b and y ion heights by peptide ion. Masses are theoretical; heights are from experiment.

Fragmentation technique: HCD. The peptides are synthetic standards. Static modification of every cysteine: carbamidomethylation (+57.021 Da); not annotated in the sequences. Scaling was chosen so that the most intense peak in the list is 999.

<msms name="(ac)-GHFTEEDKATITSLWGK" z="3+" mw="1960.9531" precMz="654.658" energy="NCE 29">
<mass>147.113 204.134 237.098 384.167 390.214 485.214 493.714 503.298 529.233 552.824 579.757 590.330 610.338 614.257 636.299 674.859 691.377 739.380 743.299 789.904 804.461 858.326 863.438 905.509 908.431 976.546 986.421 1104.641</mass>
<y>140 450 999 400 430 250 30 80 340 150 200 230 170 200 80 50 759 70 290 360 450 480 470 739 40 440 130 30</y>
<annotation>"y1" "y2" "b2" "b3" "y3" "b4" "b8 2+" "y4" "b9 2+" "y10 2+" "b10 2+" "y5" "y11 2+" "b5" "b11 2+" "y12 2+" "y6" "y13 2+" "b6" "y14 2+" "y7" "b7" "y15 2+" "y8" "b16 2+" "y9" "b8" "y10"</annotation>
</msms>

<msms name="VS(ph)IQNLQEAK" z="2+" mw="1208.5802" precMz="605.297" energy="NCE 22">
<mass>147.113 218.150 267.074 347.193 415.722 472.264 475.251 508.217 555.763 588.335 702.378 830.437 863.402 943.521 992.445 1110.519</mass>
<y>180 410 290 380 150 80 500 120 300 310 999 839 50 350 70 160</y>
<annotation>"y1" "y2" "b2" "y3" "y7 2+" "y8 2+" "y4" "b4" "y9 2+" "y5" "y6" "y7" "b7" "y8" "b8" "y9"</annotation>
</msms>

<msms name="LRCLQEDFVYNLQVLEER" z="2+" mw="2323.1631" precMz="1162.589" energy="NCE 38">
<mass>175.119 270.192 304.162 430.223 433.204 543.307 546.288 581.290 645.357 662.821 671.366 719.843 773.415 776.385 800.408 886.499 915.435 1000.542 1062.504 1161.572 1262.674 1324.635 1409.742 1438.678 1524.769 1551.762 1653.812 1679.821 1778.889 1781.870 1894.954</mass>
<y>709 200 699 120 90 70 180 60 150 30 90 30 150 90 150 110 999 180 250 340 130 110 549 180 280 50 120 70 30 80 40</y>
<annotation>"y1" "b2" "y2" "b3" "y3" "b4" "y4" "b9 2+" "y5" "b10 2+" "b5" "b11 2+" "y6" "b12 2+" "b6" "y7" "b7" "y8" "b8" "b9" "y10" "b10" "y11" "b11" "y12" "b12" "y13" "b13" "b14" "y14" "y15"</annotation>
</msms>

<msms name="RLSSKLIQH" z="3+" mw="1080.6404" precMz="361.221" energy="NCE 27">
<mass>156.077 199.113 255.655 270.192 284.135 286.679 319.703 343.221 357.224 397.219 399.763 444.257 463.793 510.303 572.352 638.398 685.436 798.520</mass>
<y>999 15 108 92 200 61 46 292 169 446 61 553 46 446 661 31 92 15</y>
<annotation>"y1" "y3 2+" "y4 2+" "b2" "y2" "b5 2+" "y5 2+" "b6 2+" "b3" "y3" "b7 2+" "b4" "b8 2+" "y4" "b5" "y5" "b6" "b7"</annotation>
</msms>

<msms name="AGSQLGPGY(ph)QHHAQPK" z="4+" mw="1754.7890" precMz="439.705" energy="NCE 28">
<mass>129.066 147.113 216.098 244.166 290.664 344.156 359.193 372.224 414.852 433.859 443.261 457.241 514.262 544.737 573.248 580.320 621.774 650.285 706.827 717.379 1145.489</mass>
<y>120 70 210 509 70 420 10 40 799 170 110 50 10 80 490 130 999 470 70 80 30</y>
<annotation>"b2" "y1" "b3" "y2" "y5 2+" "b4" "y6 2+" "y3" "y10 3+" "y11 3+" "y4" "b5" "b6" "y8 2+" "y9 2+" "y5" "y10 2+" "y11 2+" "y12 2+" "y6" "y9"</annotation>
</msms>

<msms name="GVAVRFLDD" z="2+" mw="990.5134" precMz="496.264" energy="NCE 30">
<mass>134.045 157.097 228.134 249.072 418.219 483.304 630.372 665.325 743.456 764.394 835.431 858.483</mass>
<y>110 290 130 200 10 60 50 180 140 210 999 80</y>
<annotation>"y1" "b2" "b3" "y2" "y7 2+" "b5" "b6" "y5" "b7" "y6" "y7" "b8"</annotation>
</msms>

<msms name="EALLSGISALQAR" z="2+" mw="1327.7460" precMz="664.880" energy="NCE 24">
<mass>175.119 201.087 246.156 314.171 374.215 427.255 451.756 487.299 508.298 514.287 558.336 564.840 571.309 645.368 684.393 758.452 771.425 815.473 842.462 902.505 955.546 1015.589 1128.674</mass>
<y>20 260 60 569 100 150 10 110 60 100 160 90 100 619 90 140 30 569 10 999 10 290 40</y>
<annotation>"y1" "b2" "y2" "b3" "y3" "b4" "y9 2+" "y4" "y10 2+" "b5" "y5" "y11 2+" "b6" "y6" "b7" "y7" "b8" "y8" "b9" "y9" "b10" "y10" "y11"</annotation>
</msms>

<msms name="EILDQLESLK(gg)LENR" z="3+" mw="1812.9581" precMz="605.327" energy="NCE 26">
<mass>175.119 243.134 266.148 289.162 356.218 387.217 418.204 443.759 487.275 531.289 551.796 599.304 608.338 642.346 672.367 729.881 773.426 786.423 841.430 842.965 886.510 928.462 973.543 1041.546 1102.585 1215.669 1283.684</mass>
<y>70 490 40 340 80 589 539 200 480 999 270 140 430 10 280 869 360 709 20 10 110 50 280 60 210 60 10</y>
<annotation>"y1" "b2" "y4 2+" "y2" "b3" "y5 2+" "y3" "y6 2+" "y7 2+" "y4" "y8 2+" "b5" "y9 2+" "b10 2+" "y10 2+" "y11 2+" "y5" "y12 2+" "b7" "y13 2+" "y6" "b8" "y7" "b9" "y8" "y9" "b10"</annotation>
</msms>

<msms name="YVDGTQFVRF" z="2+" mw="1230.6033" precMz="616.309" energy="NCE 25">
<mass>263.139 322.187 378.166 421.256 435.187 485.243 533.769 534.777 536.235 568.324 696.383 797.430 854.452 910.430 969.479 1068.547</mass>
<y>260 80 70 40 10 20 30 30 10 90 100 50 190 10 999 70</y>
<annotation>"b2" "y2" "b3" "y3" "b4" "y8 2+" "b9 2+" "y9 2+" "b5" "y4" "y5" "y6" "y7" "b8" "y8" "y9"</annotation>
</msms>